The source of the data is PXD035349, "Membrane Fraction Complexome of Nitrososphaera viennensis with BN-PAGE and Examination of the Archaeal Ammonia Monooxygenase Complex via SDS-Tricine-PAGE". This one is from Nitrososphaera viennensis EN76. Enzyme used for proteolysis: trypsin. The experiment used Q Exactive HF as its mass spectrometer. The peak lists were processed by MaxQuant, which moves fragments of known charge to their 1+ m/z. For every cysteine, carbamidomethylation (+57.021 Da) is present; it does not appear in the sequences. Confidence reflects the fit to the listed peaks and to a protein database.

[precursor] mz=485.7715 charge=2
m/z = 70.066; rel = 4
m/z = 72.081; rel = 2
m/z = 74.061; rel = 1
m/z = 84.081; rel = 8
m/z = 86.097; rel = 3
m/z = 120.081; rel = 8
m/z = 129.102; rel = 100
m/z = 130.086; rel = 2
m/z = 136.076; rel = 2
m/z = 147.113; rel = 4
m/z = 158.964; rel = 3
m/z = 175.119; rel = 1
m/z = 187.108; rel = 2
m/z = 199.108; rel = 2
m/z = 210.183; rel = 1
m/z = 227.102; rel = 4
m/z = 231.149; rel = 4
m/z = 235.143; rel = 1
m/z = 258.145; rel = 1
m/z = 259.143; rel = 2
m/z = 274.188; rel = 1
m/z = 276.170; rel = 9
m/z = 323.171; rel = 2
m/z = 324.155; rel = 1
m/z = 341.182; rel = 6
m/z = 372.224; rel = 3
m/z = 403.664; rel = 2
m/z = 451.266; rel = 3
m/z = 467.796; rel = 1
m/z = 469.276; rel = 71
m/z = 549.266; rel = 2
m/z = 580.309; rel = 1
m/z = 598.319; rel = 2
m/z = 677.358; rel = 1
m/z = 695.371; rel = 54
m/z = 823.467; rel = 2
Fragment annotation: 70.066 -> immonium P, 84.081 -> immonium K-NH3, 120.081 -> immonium F, 129.102 -> y1-H2O, 130.086 -> y1-NH3, 147.113 -> y1, 199.108 -> PE-CO internal, 227.102 -> PE internal, 235.143 -> y4++, 258.145 -> y2-NH3, 259.143 -> b2-NH3, 276.170 -> b2, 323.171 -> PPQ internal, 324.155 -> PEP internal, 372.224 -> y3, 451.266 -> y4-H2O, 469.276 -> y4, 549.266 -> PEPPQ internal, 580.309 -> y5-H2O, 598.319 -> y5, 677.358 -> y6-H2O, 695.371 -> y6, 823.467 -> y7
Best match: FKPEPPQK [0.99]
PTMs: none | Calculated mass: 969.5284 Da | Precursor error: +0.1 ppm | Share of listed intensity explained: 91% | Bonds covered: 6 of 7 | Protein: Potassium-transporting ATPase ATP-binding subunit (kdpB, A0A060HPD2) | Protein's organism: Nitrososphaera viennensis | Observed mass: 969.528 Da